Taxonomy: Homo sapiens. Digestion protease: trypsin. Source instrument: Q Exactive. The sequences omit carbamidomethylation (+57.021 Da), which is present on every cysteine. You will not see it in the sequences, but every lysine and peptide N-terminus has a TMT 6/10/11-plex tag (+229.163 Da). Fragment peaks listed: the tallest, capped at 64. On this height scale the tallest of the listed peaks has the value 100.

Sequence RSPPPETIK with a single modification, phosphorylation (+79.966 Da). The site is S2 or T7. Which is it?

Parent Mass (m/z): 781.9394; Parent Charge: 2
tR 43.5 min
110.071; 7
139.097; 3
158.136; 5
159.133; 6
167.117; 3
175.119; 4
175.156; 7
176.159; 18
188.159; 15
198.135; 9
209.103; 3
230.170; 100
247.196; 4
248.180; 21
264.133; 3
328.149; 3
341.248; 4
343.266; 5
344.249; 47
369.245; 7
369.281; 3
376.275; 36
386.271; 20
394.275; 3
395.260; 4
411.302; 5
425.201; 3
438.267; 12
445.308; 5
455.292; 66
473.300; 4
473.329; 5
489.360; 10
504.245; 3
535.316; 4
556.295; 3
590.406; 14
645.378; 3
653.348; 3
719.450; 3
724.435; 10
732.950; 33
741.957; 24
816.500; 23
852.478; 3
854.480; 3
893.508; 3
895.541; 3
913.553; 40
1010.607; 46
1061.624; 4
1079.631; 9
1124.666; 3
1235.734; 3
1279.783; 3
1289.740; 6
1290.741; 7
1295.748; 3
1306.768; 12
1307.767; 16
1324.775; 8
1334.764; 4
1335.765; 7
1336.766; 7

There is a fit between y5+ at 816.500, y6+ at 913.553 and y7+ at 1010.607 and S2, and none between y5+ at 816.500, y6+ at 913.553 and y7+ at 1010.607 and T7. The modified site is S2, giving RS(ph)PPPETIK.

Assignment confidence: 99%
Peak identities: 230.170 cleaved tag; 328.149 internal PET; 376.275 y1+; 386.271 b1+; 425.201 internal PPET; 455.292 b2-H3PO4+; 489.360 y2+; 590.406 y3+; 719.450 y4+; 732.950 p-H3PO4++; 816.500 y5+; 895.541 y6-H2O+; 913.553 y6+; 1010.607 y7+; 1079.631 y8-H3PO4+